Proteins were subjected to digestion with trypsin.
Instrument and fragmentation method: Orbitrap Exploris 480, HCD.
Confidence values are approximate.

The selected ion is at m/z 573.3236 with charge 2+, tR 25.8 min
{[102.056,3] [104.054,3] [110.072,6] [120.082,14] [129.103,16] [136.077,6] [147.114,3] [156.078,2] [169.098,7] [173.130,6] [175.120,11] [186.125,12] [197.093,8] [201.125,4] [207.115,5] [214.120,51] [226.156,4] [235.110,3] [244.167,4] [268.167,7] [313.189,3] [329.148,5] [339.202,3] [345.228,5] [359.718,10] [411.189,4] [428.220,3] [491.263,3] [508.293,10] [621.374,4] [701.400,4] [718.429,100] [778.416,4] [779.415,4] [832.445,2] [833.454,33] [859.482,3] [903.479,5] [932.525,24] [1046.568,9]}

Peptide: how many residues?
Length: 10 residues.

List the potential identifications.
VNVDPIYGLR
Certainty: 99%

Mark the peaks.
y(6)+ at 718.429, b(2)+ at 214.120, y(7)+ at 833.454, y(8)+ at 932.525, a(2)+ at 186.125, y(1)+ at 175.120, y(4)+ at 508.293, y(6)++ at 359.718, y(9)+ at 1046.568, b(2)-NH3+ at 197.093, imm Y at 136.077, int(NVD) at 329.148, y(3)+ at 345.228, y(5)+ at 621.374, y(6)-NH3+ at 701.400, b(4)-NH3+ at 411.189, b(3)+ at 313.189, y(4)-NH3+ at 491.263, b(4)+ at 428.220

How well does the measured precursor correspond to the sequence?
Theoretical m/z 573.3193; mass error +7.5 ppm.

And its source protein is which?
Succinate-CoA ligase (ADP-forming) (DEACI_2821, A0A8S0X6C8), residues 139 to 148.

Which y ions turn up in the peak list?
y1, y3, y4, y5, y6, y7, y8 and y9.